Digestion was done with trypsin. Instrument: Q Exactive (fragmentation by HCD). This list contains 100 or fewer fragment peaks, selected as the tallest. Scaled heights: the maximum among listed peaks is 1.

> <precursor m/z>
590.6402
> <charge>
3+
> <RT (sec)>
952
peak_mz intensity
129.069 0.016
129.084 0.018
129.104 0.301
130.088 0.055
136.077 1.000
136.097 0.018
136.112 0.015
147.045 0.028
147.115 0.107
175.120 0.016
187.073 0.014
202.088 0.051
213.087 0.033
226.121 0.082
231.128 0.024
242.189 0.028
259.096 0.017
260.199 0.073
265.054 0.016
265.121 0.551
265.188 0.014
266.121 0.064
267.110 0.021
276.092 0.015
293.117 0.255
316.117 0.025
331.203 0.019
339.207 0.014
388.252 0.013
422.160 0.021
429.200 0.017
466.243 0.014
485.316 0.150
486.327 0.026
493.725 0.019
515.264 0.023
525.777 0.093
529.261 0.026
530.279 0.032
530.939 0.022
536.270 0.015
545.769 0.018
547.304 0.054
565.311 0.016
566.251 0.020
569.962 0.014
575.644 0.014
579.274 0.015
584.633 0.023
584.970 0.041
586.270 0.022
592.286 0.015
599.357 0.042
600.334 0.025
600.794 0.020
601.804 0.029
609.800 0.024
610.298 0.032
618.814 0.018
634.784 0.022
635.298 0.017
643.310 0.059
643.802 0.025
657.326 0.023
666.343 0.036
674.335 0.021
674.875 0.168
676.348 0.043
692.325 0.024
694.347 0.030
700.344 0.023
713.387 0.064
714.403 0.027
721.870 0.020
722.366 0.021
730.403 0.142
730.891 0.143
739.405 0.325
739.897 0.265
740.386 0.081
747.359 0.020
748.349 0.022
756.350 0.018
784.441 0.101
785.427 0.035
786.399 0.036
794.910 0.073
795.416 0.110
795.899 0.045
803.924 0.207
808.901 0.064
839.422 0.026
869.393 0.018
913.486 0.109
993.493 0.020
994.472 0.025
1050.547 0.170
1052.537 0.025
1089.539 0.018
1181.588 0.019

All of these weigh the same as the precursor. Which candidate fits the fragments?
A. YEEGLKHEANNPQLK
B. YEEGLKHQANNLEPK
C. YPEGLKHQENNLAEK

Choice A, YEEGLKHEANNPQLK. Matched b and y ions by option: 16 for A, 11 for B and 2 for C.

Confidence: 99%
Explained peaks:
* 136.077 = imm(Y)
* 265.121 = a2
* 739.405 = y13(2+)
* 129.104 = y1-H2O
* 293.117 = b2
* 803.924 = y14(2+)
* 1050.547 = y9
* 674.875 = y12(2+)
* 485.316 = y4
* 730.891 = y13-NH3(2+)
* 730.403 = y13-H2O(2+)
* 795.416 = y14-NH3(2+)
* 913.486 = y8
* 147.115 = y1
* 784.441 = y7
* 525.777 = y9(2+)
* 226.121 = internal PQ
* 260.199 = y2
* 794.910 = y14-H2O(2+)
* 643.310 = b11(2+)
* 130.088 = y1-NH3
* 599.357 = y5
* 584.970 = parent-NH3(3+)
* 242.189 = y2-H2O
* 529.261 = b9(2+)
* 839.422 = b7-H2O
* 316.117 = internal EEG
* 584.633 = parent-H2O(3+)
* 634.784 = b11-NH3(2+)
* 586.270 = b10(2+)
* 267.110 = internal HE
* 422.160 = b3
* 747.359 = b13-NH3(2+)
* 259.096 = internal EE
* 339.207 = internal PQL
* 187.073 = internal EG
* 388.252 = y3